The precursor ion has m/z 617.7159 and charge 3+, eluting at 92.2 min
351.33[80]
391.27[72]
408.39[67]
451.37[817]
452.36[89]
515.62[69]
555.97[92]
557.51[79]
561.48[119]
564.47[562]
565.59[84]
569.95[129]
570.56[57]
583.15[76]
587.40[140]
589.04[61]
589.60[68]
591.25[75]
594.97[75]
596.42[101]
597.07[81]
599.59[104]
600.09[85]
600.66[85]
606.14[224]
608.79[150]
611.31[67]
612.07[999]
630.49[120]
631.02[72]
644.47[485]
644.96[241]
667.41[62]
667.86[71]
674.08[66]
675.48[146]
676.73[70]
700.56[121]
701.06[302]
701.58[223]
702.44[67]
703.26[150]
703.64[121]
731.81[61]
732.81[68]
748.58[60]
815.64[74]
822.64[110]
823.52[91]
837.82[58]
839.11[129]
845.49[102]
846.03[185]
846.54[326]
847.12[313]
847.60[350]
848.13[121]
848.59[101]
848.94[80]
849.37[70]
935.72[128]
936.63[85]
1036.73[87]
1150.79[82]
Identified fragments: y1 = 451.37 | y2 = 564.47 | y3 = 701.58 | y3^2+ = 351.33 | y4 = 815.64 | y4^2+ = 408.39 | y6^2+ = 515.62 | y7^2+ = 589.04 | y9^2+ = 674.08 | b4 = 675.48 | b5 = 822.64 | b6 = 935.72 | b7 = 1036.73 | b8 = 1150.79 | b9^2+ = 644.47 | b10^2+ = 701.06 | precursor-18^3+ = 612.07 | y1 isotope = 452.36 | y2 isotope = 565.59 | y3 isotope = 702.44 | b6 isotope = 936.63
Rank 1: [TMTpro]-ISGIFLTNHIK[TMTpro]
Assignment confidence: very strong
Theoretical neutral mass: 1850.1275 Da
Explained intensity: 48%
Bonds covered: 8 of 10
Protein: Sulfhydryl oxidase 2 (QSOX2, Q6ZRP7)
Order not shown by the fragments: I1-S2, G3-I4

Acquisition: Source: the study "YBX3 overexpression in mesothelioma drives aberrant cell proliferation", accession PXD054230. Source species: Homo sapiens. Sample details: material: cultured cells; extract: OOPS interface (RNA-bound proteins); mixed conditions: mesothelioma patient-derived cell lines 7T, 8T, 13T and healthy primary control cells. Digest: trypsin. MS/MS on Orbitrap Fusion Lumos, fragmentation by CID. Expect fragment mass errors of up to 0.5 m/z.